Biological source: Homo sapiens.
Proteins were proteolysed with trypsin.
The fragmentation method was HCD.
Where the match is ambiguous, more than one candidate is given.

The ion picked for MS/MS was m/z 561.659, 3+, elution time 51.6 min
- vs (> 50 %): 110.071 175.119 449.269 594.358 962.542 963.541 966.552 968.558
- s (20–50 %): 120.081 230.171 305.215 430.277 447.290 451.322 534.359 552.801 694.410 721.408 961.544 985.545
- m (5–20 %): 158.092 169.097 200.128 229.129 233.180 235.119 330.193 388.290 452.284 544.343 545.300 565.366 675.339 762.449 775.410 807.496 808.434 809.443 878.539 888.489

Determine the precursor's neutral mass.
The calculation (m/z − 1.00728) × 3 returns 1681.955 Da.

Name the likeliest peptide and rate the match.
- [TMTpro]-AAFPALSPAQLHR (99%)

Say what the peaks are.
[(110.071, "H immonium"), (120.081, "F immonium"), (158.092, "y1-17"), (175.119, "y1"), (305.215, "intact tag"), (447.290, "b2"), (594.358, "b3"), (721.408, "y6"), (762.449, "b5"), (808.434, "y7")]

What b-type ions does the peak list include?
b2, b3 and b5.